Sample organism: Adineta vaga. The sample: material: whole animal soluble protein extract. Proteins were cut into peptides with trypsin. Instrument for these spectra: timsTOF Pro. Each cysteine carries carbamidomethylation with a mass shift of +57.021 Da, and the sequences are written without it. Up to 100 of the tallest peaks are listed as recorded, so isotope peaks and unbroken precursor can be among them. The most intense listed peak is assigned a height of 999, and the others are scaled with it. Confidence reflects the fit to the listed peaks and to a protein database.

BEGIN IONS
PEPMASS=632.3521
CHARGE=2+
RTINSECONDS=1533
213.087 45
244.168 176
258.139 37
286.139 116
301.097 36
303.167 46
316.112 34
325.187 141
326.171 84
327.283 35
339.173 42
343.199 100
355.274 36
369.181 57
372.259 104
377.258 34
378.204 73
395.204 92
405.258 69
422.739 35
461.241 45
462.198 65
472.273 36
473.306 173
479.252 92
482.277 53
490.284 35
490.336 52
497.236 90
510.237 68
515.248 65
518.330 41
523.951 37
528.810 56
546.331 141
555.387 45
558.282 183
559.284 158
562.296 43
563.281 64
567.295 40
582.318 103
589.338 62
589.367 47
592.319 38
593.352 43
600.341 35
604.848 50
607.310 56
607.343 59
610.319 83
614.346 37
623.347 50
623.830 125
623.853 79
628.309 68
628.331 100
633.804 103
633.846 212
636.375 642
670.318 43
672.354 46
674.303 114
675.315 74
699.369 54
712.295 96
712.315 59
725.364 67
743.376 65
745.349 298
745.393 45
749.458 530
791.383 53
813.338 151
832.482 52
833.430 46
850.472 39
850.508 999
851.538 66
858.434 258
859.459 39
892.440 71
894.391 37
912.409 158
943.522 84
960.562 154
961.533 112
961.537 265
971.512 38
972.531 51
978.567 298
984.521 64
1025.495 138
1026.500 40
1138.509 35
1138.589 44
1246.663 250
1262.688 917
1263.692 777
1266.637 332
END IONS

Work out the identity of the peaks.
244.168  y2+ +PK
372.259  y3+ +K
473.306  y4+ +T
636.375  y5+ +Y
749.458  y6+ +L
850.508  y7+ +T
978.567  y8+ +Q
546.331  y9++ +L
286.139  b3+ +GDL
515.248  b5+ +QT
628.331  b6+ +L
791.383  b7+ +Y
892.440  b8+ +T
832.482  y7-H2O+
960.562  y8-H2O+
961.537  y8-NH3+
497.236  b5-H2O+
610.319  b6-H2O+
600.341  a6+
623.347  precursor-H2O++
623.830  precursor-NH3++
1263.692  precursor+
325.187  LQT-H2O internal
343.199  LQT internal
378.204  TLY internal
479.252  TLYT internal

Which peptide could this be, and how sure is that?
GDLQTLYTKPK
Chance of being right: 0.99

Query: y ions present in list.
y2, y3, y4, y5, y6, y7, y8 and y9.